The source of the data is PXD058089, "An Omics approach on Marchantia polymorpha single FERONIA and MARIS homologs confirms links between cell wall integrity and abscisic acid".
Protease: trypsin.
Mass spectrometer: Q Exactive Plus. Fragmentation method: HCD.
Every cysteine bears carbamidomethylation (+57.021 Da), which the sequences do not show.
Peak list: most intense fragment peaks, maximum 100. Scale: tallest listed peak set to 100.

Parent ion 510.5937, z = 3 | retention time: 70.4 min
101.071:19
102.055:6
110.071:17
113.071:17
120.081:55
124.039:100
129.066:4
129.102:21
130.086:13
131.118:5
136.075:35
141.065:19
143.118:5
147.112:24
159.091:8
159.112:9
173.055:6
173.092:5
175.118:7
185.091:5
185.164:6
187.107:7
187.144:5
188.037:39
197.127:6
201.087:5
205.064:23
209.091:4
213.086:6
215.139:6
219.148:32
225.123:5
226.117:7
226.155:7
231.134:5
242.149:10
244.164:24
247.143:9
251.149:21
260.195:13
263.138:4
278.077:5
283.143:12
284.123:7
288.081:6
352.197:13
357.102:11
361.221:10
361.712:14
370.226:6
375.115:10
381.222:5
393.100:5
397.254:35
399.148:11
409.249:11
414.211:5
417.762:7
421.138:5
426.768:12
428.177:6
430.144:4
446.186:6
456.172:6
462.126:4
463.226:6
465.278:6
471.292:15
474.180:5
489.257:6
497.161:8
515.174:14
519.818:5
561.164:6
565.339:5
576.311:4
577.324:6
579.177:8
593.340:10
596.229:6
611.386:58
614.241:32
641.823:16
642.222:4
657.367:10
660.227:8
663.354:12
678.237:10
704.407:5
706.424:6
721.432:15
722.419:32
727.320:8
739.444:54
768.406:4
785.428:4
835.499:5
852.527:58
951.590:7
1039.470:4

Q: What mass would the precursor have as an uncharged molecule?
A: With 1.00728 as the proton mass, (m/z − 1.00728) × 3 = 1528.759 Da.

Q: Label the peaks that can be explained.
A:
* 611.386 = y5
* 852.527 = y7
* 739.444 = y6
* 397.254 = y3
* 614.241 = b7-CH4SO
* 722.419 = y6-NH3
* 147.112 = y1
* 205.064 = b2
* 129.102 = y1-H2O
* 101.071 = imm. Q
* 141.065 = b2-CH4SO
* 110.071 = imm. H
* 721.432 = y6-H2O
* 361.712 = y6-NH3++
* 515.174 = b6-CH4SO
* 260.195 = y2
* 352.197 = int. TIH
* 130.086 = y1-NH3
* 426.768 = y7++
* 663.354 = y12++
* 678.237 = b7
* 361.221 = y6-H2O++
* 375.115 = int. GDDS
* 727.320 = b8-CH4SO
* 660.227 = b7-H2O
* 951.590 = y8
* 417.762 = y7-H2O++
* 370.226 = y6++
* 465.278 = int. TIHL
* 489.257 = precursor-CH4SO+++
* 577.324 = y10++
* 288.081 = int. GDD
* 561.164 = b6-H2O
* 519.818 = y9++
* 835.499 = y7-NH3

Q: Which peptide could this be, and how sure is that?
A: GM[Oxidation]GDDSVLQTIHLK
Chance of being right: 99%

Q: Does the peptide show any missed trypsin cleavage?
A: Missed cleavages: none.